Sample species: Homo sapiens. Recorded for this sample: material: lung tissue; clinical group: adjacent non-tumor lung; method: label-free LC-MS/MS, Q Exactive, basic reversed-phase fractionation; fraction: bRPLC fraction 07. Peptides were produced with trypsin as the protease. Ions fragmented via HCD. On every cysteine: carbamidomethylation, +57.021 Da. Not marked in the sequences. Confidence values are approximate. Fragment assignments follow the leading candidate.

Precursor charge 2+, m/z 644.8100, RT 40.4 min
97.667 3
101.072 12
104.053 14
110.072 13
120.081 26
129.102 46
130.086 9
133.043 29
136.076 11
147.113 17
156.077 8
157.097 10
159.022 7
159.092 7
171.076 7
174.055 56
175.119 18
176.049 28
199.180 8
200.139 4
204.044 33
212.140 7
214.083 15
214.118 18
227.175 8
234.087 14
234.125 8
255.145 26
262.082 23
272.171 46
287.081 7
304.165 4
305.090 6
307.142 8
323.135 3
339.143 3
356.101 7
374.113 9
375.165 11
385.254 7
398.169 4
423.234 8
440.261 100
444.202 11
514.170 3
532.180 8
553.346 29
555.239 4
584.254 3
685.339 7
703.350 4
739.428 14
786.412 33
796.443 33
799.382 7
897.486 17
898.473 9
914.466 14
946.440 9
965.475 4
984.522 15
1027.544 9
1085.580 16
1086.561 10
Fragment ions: y_4 = 440.261, y_2 = 272.171, b_1 = 204.044, y_7 = 796.443, y_5 = 553.346, C(cam) immonium = 133.043, a_1 = 176.049, y_2-NH3 = 255.145, y_1 = 175.119, y_8 = 897.486, y_10 = 1085.580, y_9 = 984.522, y_6 = 739.428, b_3-H2O = 374.113, b_5-H2O = 532.180, y_4-NH3 = 423.234, W immonium = 159.092, b_2-H2O = 287.081, b_2 = 305.090
Top candidate: (carb)-CTSTGWIPAPR (99%)
Modified residues: carbamylation on the N-terminus
Calculated mass: 1287.6030 Da
Error: +1.9 ppm
Cleavages seen: 9 of 10
Protein: Complement factor H (CFH, P08603)
Protein's organism: Homo sapiens